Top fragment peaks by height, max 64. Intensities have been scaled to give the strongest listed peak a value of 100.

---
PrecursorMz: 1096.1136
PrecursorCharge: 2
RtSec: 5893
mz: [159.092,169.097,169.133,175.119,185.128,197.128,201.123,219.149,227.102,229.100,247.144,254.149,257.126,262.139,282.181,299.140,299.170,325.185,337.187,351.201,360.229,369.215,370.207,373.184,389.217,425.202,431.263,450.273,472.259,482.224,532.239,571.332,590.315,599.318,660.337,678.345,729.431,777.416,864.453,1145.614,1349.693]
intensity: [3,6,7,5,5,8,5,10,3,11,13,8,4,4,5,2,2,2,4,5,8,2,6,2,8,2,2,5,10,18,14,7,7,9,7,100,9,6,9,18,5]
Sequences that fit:
#1 FVLAANLLGFPAISVPVGYDK: 0.99
Mods: none
Formula: C106H163N23O27
Precursor error: +1.7 ppm
Explained intensity: 80%
Cleavages seen: 12 of 20
Measured neutral mass: 2190.213 Da
Order not shown by the fragments: F1-V2, A5-L7, G9-F10, P11-I13, P16-V17, D20-K21
Assignments: y2 (262.139), y3 (425.202), y4 (482.224), y6 (678.345), y7 (777.416), y8 (864.453), y11 (1145.614), y13 (1349.693), b2 (247.144), b3 (360.229), b4 (431.263), b7 (729.431), y6-H2O (660.337), b6-NH3 (599.318), a2 (219.149), internal PA (169.097), internal VP-CO (169.133), internal LA (185.128), internal VP (197.128), internal IS (201.123), internal PVG (254.149), internal AAN (257.126), internal PAI (282.181), internal ANL (299.170), internal PAIS (369.215), internal LAAN (370.207), internal GFPA (373.184), internal PVGYD (532.239)

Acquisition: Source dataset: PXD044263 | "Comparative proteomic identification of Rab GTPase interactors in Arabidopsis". The biological material was derived from Arabidopsis thaliana. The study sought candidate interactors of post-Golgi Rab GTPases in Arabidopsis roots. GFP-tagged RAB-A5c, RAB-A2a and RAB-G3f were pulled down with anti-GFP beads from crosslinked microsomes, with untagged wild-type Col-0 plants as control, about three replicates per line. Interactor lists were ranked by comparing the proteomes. Sample conditions: strain: Col-0; material: roots; treatment: naphthyl acetic acid; dose: 5 µM; time: 3 days after treatment (17 days growth); medium: 0.3x Murashige and Skoog, 1% sucrose, liquid; extract: anti-GFP co-immunoprecipitation of crosslinked microsomes. Digestion enzyme: trypsin. The experiment used Q Exactive as its mass spectrometer.